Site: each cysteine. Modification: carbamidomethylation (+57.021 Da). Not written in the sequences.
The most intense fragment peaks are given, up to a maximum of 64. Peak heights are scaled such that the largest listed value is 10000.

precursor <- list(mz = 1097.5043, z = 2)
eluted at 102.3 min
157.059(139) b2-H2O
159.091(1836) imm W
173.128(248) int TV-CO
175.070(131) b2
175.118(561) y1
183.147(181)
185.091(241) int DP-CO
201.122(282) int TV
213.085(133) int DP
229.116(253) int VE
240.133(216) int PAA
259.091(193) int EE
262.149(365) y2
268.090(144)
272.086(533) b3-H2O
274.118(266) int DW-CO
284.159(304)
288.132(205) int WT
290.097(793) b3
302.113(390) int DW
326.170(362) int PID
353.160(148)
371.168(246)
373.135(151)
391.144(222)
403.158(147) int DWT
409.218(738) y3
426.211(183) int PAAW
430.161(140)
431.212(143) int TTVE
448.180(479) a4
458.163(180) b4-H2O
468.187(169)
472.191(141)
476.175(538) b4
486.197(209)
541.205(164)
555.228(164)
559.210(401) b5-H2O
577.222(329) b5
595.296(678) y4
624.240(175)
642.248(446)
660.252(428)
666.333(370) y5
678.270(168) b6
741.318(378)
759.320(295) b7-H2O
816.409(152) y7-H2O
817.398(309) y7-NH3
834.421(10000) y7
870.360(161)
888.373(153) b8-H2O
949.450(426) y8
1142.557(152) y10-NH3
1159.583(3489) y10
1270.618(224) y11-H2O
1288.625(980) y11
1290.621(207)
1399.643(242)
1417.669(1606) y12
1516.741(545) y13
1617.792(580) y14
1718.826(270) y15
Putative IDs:
1. SSDWTTVEEPIDPAAWFSR	0.99
Mods: none
Molecular formula: C99H140N24O33
Calculated mass: 2193.0015 Da
Explained intensity: 87%
Bonds covered: 15 of 18
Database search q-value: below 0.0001
From protein: Adenosylcobinamide kinase (cobU, A0A0K2GBB1)
Location: 97-115
Order taken from the database: P10-I11, P13-A14

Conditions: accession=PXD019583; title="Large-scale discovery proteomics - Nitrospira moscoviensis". The sample was obtained from Nitrospira moscoviensis. Sample details: run type: fraction series; strain: M-1; genome: NZ_CP011801.1; material: cells; medium: NOB mineral salts medium with nitrite; setting: membrane bioreactor, steady state; extract: soluble protein fraction, high pH reversed-phase fractionated; fraction: high pH fraction 6. The digesting enzyme was trypsin. Spectra were acquired on Q Exactive.